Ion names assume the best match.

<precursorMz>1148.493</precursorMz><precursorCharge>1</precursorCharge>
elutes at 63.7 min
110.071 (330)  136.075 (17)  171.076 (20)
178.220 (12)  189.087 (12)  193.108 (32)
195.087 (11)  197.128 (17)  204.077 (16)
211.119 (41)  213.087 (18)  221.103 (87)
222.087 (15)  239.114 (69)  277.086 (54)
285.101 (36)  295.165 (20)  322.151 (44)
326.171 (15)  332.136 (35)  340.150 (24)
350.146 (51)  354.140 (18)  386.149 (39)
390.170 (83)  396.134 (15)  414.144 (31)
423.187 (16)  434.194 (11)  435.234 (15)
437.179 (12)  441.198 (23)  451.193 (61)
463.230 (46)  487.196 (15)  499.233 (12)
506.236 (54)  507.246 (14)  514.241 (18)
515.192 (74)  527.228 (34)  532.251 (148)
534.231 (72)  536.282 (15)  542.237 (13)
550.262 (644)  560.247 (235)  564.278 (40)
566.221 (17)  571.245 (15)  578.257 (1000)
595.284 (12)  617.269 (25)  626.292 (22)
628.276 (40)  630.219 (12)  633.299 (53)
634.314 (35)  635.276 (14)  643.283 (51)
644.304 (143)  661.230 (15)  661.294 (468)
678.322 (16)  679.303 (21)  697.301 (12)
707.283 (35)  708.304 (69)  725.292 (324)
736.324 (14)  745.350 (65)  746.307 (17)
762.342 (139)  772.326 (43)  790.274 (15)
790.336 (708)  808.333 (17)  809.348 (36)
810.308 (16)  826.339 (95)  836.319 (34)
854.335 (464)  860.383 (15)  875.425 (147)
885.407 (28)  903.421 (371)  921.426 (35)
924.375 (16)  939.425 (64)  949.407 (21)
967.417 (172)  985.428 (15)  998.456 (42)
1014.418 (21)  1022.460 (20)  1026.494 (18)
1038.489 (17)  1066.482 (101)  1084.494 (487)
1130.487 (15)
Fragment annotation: 295.165 (y2), 571.245 (y4), 708.304 (y5), 809.348 (y6), 924.375 (y7), 340.150 (b3), 441.198 (b4), 578.257 (b5), 725.292 (b6), 854.335 (b7), 967.417 (b8), 507.246 (y4-CH4SO), 644.304 (y5-CH4SO), 745.350 (y6-CH4SO), 860.383 (y7-CH4SO), 423.187 (b4-H2O), 560.247 (b5-H2O), 661.294 (b6-CH4SO), 707.283 (b6-H2O), 790.336 (b7-CH4SO), 836.319 (b7-H2O), 903.421 (b8-CH4SO), 949.407 (b8-H2O), 197.128 (a2), 550.262 (a5), 697.301 (a6), 826.339 (a7), 939.425 (a8), 1084.494 (parent-CH4SO), 1130.487 (parent-H2O), 354.140 (int. DTH), 386.149 (int. THM[Oxidation]), 390.170 (int. M[Oxidation]EL), 396.134 (int. HM[Oxidation]E-H2O), 414.144 (int. HM[Oxidation]E), 515.192 (int. THM[Oxidation]E), 527.228 (int. HM[Oxidation]EL), 110.071 (imm H), 136.075 (imm Y)
Possible peptides:
- [Gln->pyro-Glu]-QLDTHM[Oxidation]ELY (prob. 0.99)
Modified residues: cyclisation to pyroglutamate on the N-terminus and oxidation on M6
Cleavages seen: 7 of 8
Species: Homo sapiens
Observed mass: 1147.486 Da
Order taken from the database: Q1-L2

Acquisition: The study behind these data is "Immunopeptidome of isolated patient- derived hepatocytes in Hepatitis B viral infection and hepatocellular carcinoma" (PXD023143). The sample is from Homo sapiens. Experimental condition: extract: HLA-I bound peptides (immunoprecipitation). Take into account that no protease digestion was applied to these peptides. Mass spectrometer Orbitrap Fusion Lumos, fragmentation HCD.